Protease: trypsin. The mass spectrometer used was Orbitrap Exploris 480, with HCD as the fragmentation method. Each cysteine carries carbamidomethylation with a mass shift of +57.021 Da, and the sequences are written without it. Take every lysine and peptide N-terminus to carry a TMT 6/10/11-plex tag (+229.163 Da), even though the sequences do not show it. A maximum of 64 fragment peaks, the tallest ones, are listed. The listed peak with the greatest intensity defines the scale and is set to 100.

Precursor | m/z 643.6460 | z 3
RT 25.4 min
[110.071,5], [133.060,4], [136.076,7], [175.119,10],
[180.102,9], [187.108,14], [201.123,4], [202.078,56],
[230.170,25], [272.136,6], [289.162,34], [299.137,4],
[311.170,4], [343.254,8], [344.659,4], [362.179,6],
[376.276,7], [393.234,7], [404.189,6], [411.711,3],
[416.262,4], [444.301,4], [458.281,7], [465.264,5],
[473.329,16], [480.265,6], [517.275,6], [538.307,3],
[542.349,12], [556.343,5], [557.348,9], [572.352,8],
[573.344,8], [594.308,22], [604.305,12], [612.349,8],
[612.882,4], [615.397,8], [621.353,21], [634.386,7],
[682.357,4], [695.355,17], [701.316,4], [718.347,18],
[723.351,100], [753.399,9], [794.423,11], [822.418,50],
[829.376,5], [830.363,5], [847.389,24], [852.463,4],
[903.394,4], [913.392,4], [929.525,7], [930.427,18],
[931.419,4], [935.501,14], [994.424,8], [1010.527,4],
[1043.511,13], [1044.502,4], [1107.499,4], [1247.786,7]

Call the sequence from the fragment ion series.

The precursor is at m/z 643.6460, its charge is 3+, and its neutral mass is 1927.916 Da.

y series, reading in from the C-terminus, initial value water plus a proton (19.018):
y1 175.119: +156.101 = R
y2 289.162: +114.043 = N
y3 404.189: +115.027 = D
y4 517.275: +113.086 = L/I
y5 604.305: +87.030 = S
y6 718.347: +114.042 = N
y7 847.389: +129.042 = E
y8 994.424: +147.035 = M(+15.99)
From the final y ion to the full peptide (MH+): 934.50 = an unread stretch

Reading the b ions from the N-terminus, with a proton (1.007) as the start:
b1 393.234: +392.227 = Y with the terminal +229.16
b2 480.265: +87.031 = S
b3 594.308: +114.043 = N
b4 723.351: +129.043 = E
b5 822.418: +99.067 = V
b6 935.501: +113.083 = L/I

The sequence assigned to this spectrum is YSNEVLM[+15.9949]ENSLDNR, and its computed mass is 1927.915 Da. The masses do not tell L from I, so that choice is not read from the ladders.

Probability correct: 0.99
Fragment ions:
* 175.119 = y1
* 289.162 = y2
* 404.189 = y3
* 517.275 = y4
* 604.305 = y5
* 718.347 = y6
* 847.389 = y7
* 994.424 = y8
* 393.234 = b1
* 480.265 = b2
* 594.308 = b3
* 723.351 = b4
* 822.418 = b5
* 935.501 = b6
* 272.136 = y2-17
* 701.316 = y6-17
* 829.376 = y7-18
* 830.363 = y7-17
* 930.427 = y8-64
* 1043.511 = y9-64
* 695.355 = a4
* 794.423 = a5
* 201.123 = int(SL)
* 136.076 = Imm-Y
* 230.170 = intact tag